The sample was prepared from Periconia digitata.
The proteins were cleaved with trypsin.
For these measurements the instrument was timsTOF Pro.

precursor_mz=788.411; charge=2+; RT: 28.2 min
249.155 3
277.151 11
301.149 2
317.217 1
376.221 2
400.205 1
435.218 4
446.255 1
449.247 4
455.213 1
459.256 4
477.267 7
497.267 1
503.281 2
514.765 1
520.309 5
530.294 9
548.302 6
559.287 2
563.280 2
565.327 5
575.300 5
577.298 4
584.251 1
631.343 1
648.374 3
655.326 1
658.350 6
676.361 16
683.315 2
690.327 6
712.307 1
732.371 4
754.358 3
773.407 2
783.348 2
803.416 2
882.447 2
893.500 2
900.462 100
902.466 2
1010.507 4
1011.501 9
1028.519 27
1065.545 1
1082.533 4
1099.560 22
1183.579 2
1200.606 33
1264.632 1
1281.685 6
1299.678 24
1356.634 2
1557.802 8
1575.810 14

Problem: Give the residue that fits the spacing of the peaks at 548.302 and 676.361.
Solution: A difference of 128.059 is observed; it matches glutamine (Q), residue mass 128.059.

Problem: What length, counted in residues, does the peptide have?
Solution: It contains 14 residues.

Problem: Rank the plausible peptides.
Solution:
1. LYVTAQPLDEEVAK: 0.99

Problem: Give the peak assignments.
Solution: 900.462 (y8) | 1200.606 (y11) | 1028.519 (y9) | 1299.678 (y12) | 1099.560 (y10) | 676.361 (b6) | 1575.810 (precursor) | 277.151 (b2) | 1011.501 (y9-NH3) | 530.294 (b5-H2O) | 477.267 (b4) | 548.302 (b5) | 658.350 (b6-H2O) | 690.327 (y6) | 575.300 (y5) | 520.309 (a5) | 459.256 (b4-H2O) | 1010.507 (y9-H2O) | 1082.533 (y10-NH3) | 435.218 (YVTA internal) | 249.155 (a2) | 376.221 (b3) | 882.447 (y8-H2O) | 301.149 (TAQ internal) | 1183.579 (y11-NH3) | 773.407 (b7) | 803.416 (y7) | 455.213 (PLDE internal) | 584.251 (PLDEE internal) | 514.765 (y9^2) | 317.217 (y3) | 446.255 (y4)